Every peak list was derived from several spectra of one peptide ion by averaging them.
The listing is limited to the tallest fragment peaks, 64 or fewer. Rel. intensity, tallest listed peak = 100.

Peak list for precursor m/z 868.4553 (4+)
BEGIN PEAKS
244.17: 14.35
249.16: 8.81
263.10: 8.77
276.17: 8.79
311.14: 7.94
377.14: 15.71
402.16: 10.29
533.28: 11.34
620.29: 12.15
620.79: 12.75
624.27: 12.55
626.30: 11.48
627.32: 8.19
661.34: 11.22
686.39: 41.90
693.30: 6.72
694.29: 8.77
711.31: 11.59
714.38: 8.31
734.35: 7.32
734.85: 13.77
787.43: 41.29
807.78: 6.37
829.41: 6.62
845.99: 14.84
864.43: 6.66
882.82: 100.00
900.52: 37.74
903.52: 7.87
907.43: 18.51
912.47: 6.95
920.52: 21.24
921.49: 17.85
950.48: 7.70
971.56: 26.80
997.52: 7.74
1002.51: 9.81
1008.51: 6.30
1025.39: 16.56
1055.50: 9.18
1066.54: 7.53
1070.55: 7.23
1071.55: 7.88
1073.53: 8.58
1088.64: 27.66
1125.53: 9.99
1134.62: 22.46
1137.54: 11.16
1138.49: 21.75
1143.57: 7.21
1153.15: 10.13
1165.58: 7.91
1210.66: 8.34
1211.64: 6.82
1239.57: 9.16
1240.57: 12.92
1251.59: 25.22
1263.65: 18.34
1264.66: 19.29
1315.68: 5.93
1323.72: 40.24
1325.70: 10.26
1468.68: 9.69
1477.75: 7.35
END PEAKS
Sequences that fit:
* TANDFYIPEDEPFKIIGALPYLYEINLRR, high, 90%
Molecular formula: C163H244N38O46; Theoretical neutral mass: 3469.7922 Da; Taxon: Escherichia coli; Stretches of unproven order: T1-D4, F5-Y6, P8-E9, P12-I15, I16-R29
Labelled peaks: internal NDF at 377.14, b4 at 402.16, b6-H2O at 694.29, y14^2 at 845.99, y22^3 at 882.82, y23^3 at 920.52, b18-H2O^2 at 1002.51, y18^2 at 1088.64, y19^2 at 1153.15, y20^2 at 1210.66, y22^2 at 1323.72

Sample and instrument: The sample under study is from Escherichia coli. The fragmentation method was HCD.